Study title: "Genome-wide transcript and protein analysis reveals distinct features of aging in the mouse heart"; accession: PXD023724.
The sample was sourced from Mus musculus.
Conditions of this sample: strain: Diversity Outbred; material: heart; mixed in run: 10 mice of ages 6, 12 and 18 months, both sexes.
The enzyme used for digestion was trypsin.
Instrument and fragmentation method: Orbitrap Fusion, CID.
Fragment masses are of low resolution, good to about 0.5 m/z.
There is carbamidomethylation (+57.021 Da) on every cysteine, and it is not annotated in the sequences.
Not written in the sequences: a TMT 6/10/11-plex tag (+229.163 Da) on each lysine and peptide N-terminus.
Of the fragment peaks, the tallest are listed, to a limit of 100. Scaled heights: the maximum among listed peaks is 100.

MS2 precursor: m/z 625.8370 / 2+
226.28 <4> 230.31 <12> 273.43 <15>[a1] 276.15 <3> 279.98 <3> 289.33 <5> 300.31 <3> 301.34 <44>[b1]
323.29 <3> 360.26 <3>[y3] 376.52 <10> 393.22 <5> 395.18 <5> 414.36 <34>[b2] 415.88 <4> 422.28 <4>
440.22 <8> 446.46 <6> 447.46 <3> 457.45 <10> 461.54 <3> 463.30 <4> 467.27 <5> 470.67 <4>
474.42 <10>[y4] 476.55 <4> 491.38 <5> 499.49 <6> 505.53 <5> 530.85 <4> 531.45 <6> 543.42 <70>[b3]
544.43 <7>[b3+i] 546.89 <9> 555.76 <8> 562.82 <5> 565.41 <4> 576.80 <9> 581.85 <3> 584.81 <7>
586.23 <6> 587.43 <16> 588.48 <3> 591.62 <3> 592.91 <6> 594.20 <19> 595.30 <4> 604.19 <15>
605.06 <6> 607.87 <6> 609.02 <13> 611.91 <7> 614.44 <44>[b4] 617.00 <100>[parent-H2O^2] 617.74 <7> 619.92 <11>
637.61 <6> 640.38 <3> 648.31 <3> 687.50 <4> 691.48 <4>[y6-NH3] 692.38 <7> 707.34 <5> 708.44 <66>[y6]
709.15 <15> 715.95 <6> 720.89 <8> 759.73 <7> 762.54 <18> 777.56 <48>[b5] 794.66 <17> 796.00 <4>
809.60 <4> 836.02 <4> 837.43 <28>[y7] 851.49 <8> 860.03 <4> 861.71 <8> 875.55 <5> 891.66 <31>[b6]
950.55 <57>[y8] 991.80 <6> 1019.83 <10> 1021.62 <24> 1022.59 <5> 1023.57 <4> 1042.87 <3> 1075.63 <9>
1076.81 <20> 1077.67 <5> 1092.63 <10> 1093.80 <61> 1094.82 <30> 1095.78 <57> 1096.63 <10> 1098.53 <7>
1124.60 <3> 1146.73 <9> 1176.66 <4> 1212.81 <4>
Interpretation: AIEAYNQGR
Confidence in the match: 99%
Could also be: none in contention
Chemical formula: C51[13C]4H88N15[15N]O17; Calculated monoisotopic mass: 1249.6618 Da; Mass error: -1.9 ppm; Intensity explained: 44%; Backbone bonds with an ion: 6 of 8; Protein match: Neutrophilic granule protein (Ngp, O08692); Protein positions: 34-42; Observed mass: 1249.659 Da; Order taken from the database: Q7-R9